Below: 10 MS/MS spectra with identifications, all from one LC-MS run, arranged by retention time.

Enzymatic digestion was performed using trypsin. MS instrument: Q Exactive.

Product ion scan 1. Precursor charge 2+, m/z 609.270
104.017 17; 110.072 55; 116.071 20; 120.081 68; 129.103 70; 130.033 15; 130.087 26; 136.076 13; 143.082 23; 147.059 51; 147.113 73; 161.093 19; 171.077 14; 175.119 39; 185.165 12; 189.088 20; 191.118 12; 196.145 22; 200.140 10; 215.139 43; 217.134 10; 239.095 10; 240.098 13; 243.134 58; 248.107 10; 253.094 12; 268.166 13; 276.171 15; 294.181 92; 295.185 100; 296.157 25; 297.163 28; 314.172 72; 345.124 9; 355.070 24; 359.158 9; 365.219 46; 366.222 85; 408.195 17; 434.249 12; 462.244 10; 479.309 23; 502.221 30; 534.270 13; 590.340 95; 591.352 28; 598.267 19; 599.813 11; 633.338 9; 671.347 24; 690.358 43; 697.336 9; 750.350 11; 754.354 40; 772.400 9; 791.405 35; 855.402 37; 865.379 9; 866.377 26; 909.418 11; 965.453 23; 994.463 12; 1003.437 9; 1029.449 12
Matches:
#1 STC(+71.04)TGVEM(+15.99)FR: near certain
Modified residues: propionamide on C3 and oxidation on M8
Matched peaks: 120.081 -> Imm-F | 161.093 -> a2 | 171.077 -> b2-H2O | 175.119 -> y1 | 189.088 -> b2 | 345.124 -> b3-H2O | 534.270 -> y4-CH4SO | 598.267 -> y4 | 633.338 -> y5-CH4SO | 690.358 -> y6-CH4SO | 697.336 -> y5 | 754.354 -> y6 | 791.405 -> y7-CH4SO | 855.402 -> y7 | 965.453 -> y8-CH4SO | 1029.449 -> y8

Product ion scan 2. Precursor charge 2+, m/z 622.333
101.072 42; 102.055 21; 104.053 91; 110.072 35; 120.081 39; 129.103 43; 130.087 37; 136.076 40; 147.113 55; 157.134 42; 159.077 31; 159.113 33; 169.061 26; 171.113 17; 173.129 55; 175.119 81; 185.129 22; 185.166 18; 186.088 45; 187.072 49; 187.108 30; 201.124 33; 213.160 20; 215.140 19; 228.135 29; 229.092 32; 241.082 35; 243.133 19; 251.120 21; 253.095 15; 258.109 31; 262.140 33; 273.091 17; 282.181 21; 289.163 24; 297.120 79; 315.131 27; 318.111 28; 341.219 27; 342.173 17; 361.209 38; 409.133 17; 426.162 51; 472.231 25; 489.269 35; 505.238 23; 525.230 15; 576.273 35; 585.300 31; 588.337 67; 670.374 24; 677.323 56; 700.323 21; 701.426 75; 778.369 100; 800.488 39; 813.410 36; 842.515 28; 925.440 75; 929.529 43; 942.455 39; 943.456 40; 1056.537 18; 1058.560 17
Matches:
#1 EGQEVIVQVDK: near certain
Modified residues: none
Matched peaks: 101.072 -> Imm-Q | 102.055 -> a1 | 129.103 -> y1-H2O | 130.087 -> y1-NH3 | 147.113 -> y1 | 159.077 -> a2 | 169.061 -> b2-H2O | 187.072 -> b2 | 262.140 -> y2 | 297.120 -> b3-H2O | 315.131 -> b3 | 341.219 -> internal IVQ | 361.209 -> y3 | 426.162 -> b4-H2O | 489.269 -> y4 | 525.230 -> b5-H2O | 588.337 -> y5 | 701.426 -> y6 | 800.488 -> y7 | 929.529 -> y8

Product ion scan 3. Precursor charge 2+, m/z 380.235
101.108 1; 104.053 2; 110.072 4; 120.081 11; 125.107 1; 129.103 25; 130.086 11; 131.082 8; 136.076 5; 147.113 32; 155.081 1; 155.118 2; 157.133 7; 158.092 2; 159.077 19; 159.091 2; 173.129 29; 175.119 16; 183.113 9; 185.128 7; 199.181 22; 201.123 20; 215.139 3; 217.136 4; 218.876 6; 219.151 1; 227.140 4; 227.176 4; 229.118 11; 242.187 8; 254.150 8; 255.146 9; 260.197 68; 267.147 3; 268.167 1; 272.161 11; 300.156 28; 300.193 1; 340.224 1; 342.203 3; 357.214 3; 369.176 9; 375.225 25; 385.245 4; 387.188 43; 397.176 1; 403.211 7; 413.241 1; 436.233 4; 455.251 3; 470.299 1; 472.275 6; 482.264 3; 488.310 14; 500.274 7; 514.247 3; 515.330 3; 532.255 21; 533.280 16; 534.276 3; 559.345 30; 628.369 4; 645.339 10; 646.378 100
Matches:
#1 ISALDLK: near certain
Modified residues: none
Matched peaks: 101.108 -> Imm-K | 129.103 -> y1-H2O | 130.086 -> y1-NH3 | 131.082 -> internal SA-CO | 147.113 -> y1 | 157.133 -> internal AL-CO | 159.077 -> internal SA | 173.129 -> a2 | 183.113 -> b2-H2O | 185.128 -> internal AL | 201.123 -> b2 | 229.118 -> internal LD | 242.187 -> y2-H2O | 254.150 -> b3-H2O | 260.197 -> y2 | 272.161 -> b3 | 300.156 -> internal ALD | 342.203 -> internal LDL | 357.214 -> y3-H2O | 375.225 -> y3 | 385.245 -> b4 | 387.188 -> internal SALD | 413.241 -> internal ALDL | 470.299 -> y4-H2O | 472.275 -> a5 | 482.264 -> b5-H2O | 488.310 -> y4 | 500.274 -> b5 | 559.345 -> y5 | 628.369 -> y6-H2O | 646.378 -> y6

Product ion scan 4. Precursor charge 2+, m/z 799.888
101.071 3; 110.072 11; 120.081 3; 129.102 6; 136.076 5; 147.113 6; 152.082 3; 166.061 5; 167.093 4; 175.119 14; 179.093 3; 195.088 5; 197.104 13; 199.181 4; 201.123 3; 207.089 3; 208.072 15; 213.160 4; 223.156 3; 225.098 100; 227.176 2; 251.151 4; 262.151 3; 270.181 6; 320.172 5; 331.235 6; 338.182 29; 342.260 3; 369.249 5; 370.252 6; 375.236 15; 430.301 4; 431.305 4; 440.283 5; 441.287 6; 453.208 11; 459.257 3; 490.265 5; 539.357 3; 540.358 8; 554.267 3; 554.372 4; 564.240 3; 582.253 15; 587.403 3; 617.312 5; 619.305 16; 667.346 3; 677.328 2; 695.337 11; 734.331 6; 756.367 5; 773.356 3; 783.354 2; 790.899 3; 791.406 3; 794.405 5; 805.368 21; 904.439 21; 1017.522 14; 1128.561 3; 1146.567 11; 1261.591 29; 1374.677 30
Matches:
#1 SHLDELVADEDLSR: near certain
Modified residues: none
Matched peaks: 110.072 -> Imm-H | 175.119 -> y1 | 197.104 -> a2 | 201.123 -> internal LS | 207.089 -> b2-H2O | 213.160 -> internal LV | 223.156 -> internal HL-CO | 225.098 -> b2 | 251.151 -> internal HL | 262.151 -> y2 | 320.172 -> b3-H2O | 338.182 -> b3 | 375.236 -> y3 | 453.208 -> b4 | 490.265 -> y4 | 564.240 -> b5-H2O | 582.253 -> b5 | 619.305 -> y5 | 667.346 -> a6 | 677.328 -> b6-H2O | 695.337 -> b6 | 734.331 -> y6 | 756.367 -> y13^2 | 794.405 -> b7 | 805.368 -> y7 | 904.439 -> y8 | 1017.522 -> y9 | 1128.561 -> y10-H2O | 1146.567 -> y10 | 1261.591 -> y11 | 1374.677 -> y12

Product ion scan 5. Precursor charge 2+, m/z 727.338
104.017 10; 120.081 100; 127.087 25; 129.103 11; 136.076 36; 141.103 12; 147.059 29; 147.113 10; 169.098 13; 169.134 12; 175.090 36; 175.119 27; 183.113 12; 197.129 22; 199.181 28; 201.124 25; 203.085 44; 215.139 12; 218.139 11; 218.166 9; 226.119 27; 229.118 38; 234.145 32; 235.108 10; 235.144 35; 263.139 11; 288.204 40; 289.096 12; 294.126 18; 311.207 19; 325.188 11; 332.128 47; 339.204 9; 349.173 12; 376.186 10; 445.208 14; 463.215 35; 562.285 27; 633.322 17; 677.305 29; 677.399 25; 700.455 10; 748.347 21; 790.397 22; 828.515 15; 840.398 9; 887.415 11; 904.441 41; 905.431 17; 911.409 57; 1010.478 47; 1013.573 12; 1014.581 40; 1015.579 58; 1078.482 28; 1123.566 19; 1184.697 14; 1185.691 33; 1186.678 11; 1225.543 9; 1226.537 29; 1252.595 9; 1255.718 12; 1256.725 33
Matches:
#1 LDFC(+71.04)NLDVNDSK: near certain
Modified residues: propionamide on C4
Matched peaks: 120.081 -> Imm-F | 129.103 -> y1-H2O | 147.113 -> y1 | 201.124 -> a2 | 229.118 -> b2 | 234.145 -> y2 | 349.173 -> y3 | 376.186 -> b3 | 445.208 -> y4-H2O | 463.215 -> y4 | 562.285 -> y5 | 677.305 -> y6 | 790.397 -> y7 | 887.415 -> y8-NH3 | 904.441 -> y8 | 1078.482 -> y9 | 1225.543 -> y10

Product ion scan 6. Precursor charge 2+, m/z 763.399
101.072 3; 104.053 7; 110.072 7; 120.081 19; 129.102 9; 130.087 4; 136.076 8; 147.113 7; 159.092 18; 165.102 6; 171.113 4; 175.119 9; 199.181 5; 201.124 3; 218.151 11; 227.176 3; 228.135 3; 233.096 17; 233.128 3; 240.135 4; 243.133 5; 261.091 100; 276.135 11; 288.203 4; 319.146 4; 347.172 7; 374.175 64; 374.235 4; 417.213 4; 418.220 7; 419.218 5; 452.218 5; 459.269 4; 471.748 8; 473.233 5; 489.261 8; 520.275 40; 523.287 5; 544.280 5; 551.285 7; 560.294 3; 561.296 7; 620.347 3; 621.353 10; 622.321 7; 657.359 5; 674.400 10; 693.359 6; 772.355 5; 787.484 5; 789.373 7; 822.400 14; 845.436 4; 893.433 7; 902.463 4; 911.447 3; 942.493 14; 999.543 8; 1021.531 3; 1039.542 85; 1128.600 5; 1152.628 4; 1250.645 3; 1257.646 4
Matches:
#1 MELLPPEQVAAEAK: near certain
Modified residues: none
Matched peaks: 101.072 -> Imm-Q | 104.053 -> Imm-M | 129.102 -> y1-H2O | 130.087 -> y1-NH3 | 147.113 -> y1 | 171.113 -> internal VA | 199.181 -> internal LL-CO | 201.124 -> y2-NH3 | 218.151 -> y2 | 227.176 -> internal LL | 228.135 -> internal QV | 233.096 -> a2 | 243.133 -> internal EL | 261.091 -> b2 | 374.175 -> b3 | 471.748 -> y9^2 | 520.275 -> y10^2 | 551.285 -> internal PPEQV | 622.321 -> internal PPEQVA | 845.436 -> y8 | 942.493 -> y9 | 1021.531 -> y10-H2O | 1039.542 -> y10 | 1152.628 -> y11

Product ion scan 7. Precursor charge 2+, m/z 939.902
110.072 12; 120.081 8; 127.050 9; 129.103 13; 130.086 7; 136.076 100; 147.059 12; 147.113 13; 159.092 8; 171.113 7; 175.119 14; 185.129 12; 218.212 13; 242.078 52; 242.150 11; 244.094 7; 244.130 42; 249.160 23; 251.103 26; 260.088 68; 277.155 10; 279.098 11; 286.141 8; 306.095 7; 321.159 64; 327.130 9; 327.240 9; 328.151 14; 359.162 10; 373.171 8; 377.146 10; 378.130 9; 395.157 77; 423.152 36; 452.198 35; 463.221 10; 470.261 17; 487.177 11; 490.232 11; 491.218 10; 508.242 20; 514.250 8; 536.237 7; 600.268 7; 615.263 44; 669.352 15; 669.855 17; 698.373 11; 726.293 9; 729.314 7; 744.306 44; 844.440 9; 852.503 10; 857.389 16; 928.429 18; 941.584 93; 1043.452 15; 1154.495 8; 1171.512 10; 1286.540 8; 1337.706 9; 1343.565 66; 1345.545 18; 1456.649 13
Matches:
#1 GSDYIGDQDAIEYMC(+71.04)K: near certain
Modified residues: propionamide on C15
Matched peaks: 127.050 -> b2-H2O | 129.103 -> y1-H2O | 130.086 -> y1-NH3 | 136.076 -> Imm-Y | 147.113 -> y1 | 171.113 -> internal IG | 185.129 -> internal AI | 242.078 -> b3-H2O | 244.094 -> internal DQ | 249.160 -> internal YI-CO | 251.103 -> internal DY-CO | 260.088 -> b3 | 277.155 -> internal YI | 279.098 -> internal DY | 286.141 -> internal IGD | 306.095 -> internal MC(+71.04) | 321.159 -> y2 | 395.157 -> a4 | 423.152 -> b4 | 452.198 -> y3 | 508.242 -> a5 | 536.237 -> b5 | 615.263 -> y4 | 726.293 -> y5-H2O | 744.306 -> y5 | 857.389 -> y6 | 928.429 -> y7 | 1043.452 -> y8 | 1154.495 -> y9-NH3 | 1171.512 -> y9 | 1286.540 -> y10 | 1343.565 -> y11 | 1456.649 -> y12

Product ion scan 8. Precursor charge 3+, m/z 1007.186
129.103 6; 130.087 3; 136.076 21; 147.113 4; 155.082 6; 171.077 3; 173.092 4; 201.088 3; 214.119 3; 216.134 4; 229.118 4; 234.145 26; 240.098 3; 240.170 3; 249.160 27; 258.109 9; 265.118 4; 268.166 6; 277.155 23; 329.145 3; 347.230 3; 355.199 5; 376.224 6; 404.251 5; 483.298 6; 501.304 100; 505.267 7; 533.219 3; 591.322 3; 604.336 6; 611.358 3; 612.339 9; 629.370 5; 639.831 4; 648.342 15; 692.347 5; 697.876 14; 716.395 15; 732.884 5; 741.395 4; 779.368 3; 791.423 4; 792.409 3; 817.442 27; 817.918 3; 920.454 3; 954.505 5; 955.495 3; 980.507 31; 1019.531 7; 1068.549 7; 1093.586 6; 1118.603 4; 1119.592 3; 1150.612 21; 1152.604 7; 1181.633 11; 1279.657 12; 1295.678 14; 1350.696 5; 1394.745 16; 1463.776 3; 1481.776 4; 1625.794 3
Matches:
#1 YIVEVVNHNLNVSSTAEGLYTSQPGISK: near certain
Modified residues: none
Matched peaks: 129.103 -> y1-H2O | 130.087 -> y1-NH3 | 136.076 -> Imm-Y | 147.113 -> y1 | 155.082 -> internal PG | 173.092 -> internal TA | 201.088 -> internal AE | 214.119 -> internal VN | 216.134 -> y2-H2O | 229.118 -> internal VE | 234.145 -> y2 | 240.098 -> internal AEG-H2O | 249.160 -> a2 | 258.109 -> internal AEG | 265.118 -> internal YT | 268.166 -> internal PGI | 277.155 -> b2 | 347.230 -> y3 | 355.199 -> internal PGIS | 376.224 -> b3 | 404.251 -> y4 | 483.298 -> y5-H2O | 501.304 -> y5 | 505.267 -> b4 | 591.322 -> b10^2 | 604.336 -> b5 | 611.358 -> y6-H2O | 612.339 -> y6-NH3 | 639.831 -> b11-NH3^2 | 648.342 -> b11^2 | 697.876 -> b12^2 | 716.395 -> y7 | 732.884 -> b13-NH3^2 | 741.395 -> b13^2 | 817.442 -> b7 | 954.505 -> b8 | 980.507 -> y9 | 1068.549 -> b9 | 1093.586 -> y10 | 1150.612 -> y11 | 1181.633 -> b10 | 1279.657 -> y12 | 1295.678 -> b11 | 1350.696 -> y13 | 1394.745 -> b12 | 1463.776 -> b13-H2O | 1481.776 -> b13 | 1625.794 -> y16

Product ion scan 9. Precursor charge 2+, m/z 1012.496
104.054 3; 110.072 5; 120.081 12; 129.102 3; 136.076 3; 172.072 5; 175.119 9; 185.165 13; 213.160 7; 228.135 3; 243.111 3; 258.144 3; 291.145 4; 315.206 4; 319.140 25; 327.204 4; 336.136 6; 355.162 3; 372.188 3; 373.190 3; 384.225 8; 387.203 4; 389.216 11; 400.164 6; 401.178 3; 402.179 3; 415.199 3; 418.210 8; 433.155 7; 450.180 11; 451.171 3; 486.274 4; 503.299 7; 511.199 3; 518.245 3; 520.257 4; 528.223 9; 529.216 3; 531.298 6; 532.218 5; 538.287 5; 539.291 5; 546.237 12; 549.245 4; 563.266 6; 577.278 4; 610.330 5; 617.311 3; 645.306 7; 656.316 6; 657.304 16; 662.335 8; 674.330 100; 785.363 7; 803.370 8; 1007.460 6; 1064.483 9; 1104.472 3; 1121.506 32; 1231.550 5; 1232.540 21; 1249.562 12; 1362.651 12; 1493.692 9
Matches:
#1 VINGFMIQGGGFEPGMNQK: near certain
Modified residues: none
Matched peaks: 104.054 -> Imm-M | 120.081 -> Imm-F | 129.102 -> y1-H2O | 172.072 -> internal NG | 185.165 -> a2 | 213.160 -> b2 | 228.135 -> internal IN | 243.111 -> internal NQ | 258.144 -> y2-NH3 | 319.140 -> internal NGF | 327.204 -> b3 | 336.136 -> internal GFM | 372.188 -> y3-NH3 | 373.190 -> internal MIQ | 384.225 -> b4 | 389.216 -> y3 | 400.164 -> internal PGMN | 450.180 -> internal NGFM | 503.299 -> a5 | 520.257 -> y4 | 528.223 -> internal PGMNQ | 531.298 -> b5 | 577.278 -> y5 | 645.306 -> b6-NH3 | 657.304 -> y6-NH3 | 662.335 -> b6 | 674.330 -> y6 | 785.363 -> y7-H2O | 803.370 -> y7 | 1007.460 -> y9 | 1064.483 -> y10 | 1104.472 -> y11-NH3 | 1121.506 -> y11 | 1231.550 -> y12-H2O | 1232.540 -> y12-NH3 | 1249.562 -> y12 | 1362.651 -> y13 | 1493.692 -> y14

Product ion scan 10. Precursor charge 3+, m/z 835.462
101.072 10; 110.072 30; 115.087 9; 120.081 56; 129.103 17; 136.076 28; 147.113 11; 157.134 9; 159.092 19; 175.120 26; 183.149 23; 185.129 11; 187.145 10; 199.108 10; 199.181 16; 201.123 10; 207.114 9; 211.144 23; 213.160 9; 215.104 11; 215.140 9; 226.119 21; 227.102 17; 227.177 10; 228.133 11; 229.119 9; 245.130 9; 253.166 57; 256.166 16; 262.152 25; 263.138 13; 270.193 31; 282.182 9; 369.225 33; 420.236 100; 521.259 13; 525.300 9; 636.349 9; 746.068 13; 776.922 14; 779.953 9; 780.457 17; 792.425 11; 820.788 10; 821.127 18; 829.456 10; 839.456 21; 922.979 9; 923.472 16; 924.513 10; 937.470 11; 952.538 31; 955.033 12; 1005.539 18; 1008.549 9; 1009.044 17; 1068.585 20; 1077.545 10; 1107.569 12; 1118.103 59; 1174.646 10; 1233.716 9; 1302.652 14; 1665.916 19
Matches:
#1 LRPQTGWLPLAFGLDWQRPPR: near certain
Modified residues: none
Matched peaks: 101.072 -> Imm-Q | 120.081 -> Imm-F | 157.134 -> internal LA-CO | 159.092 -> Imm-W | 175.120 -> y1 | 183.149 -> internal LP-CO | 185.129 -> internal LA | 201.123 -> internal LD-CO | 211.144 -> internal LP | 226.119 -> internal PQ | 229.119 -> internal LD | 253.166 -> b2-NH3 | 270.193 -> b2 | 282.182 -> internal PLA | 369.225 -> y3 | 420.236 -> b7^2 | 525.300 -> b9^2 | 636.349 -> b6-NH3 | 776.922 -> y13^2 | 829.456 -> p-H2O^3 | 839.456 -> b7 | 937.470 -> y7-NH3 | 952.538 -> b8 | 955.033 -> y16^2 | 1005.539 -> y17^2 | 1068.585 -> b18^2 | 1107.569 -> y9-NH3 | 1118.103 -> y19^2 | 1233.716 -> b11 | 1665.916 -> b15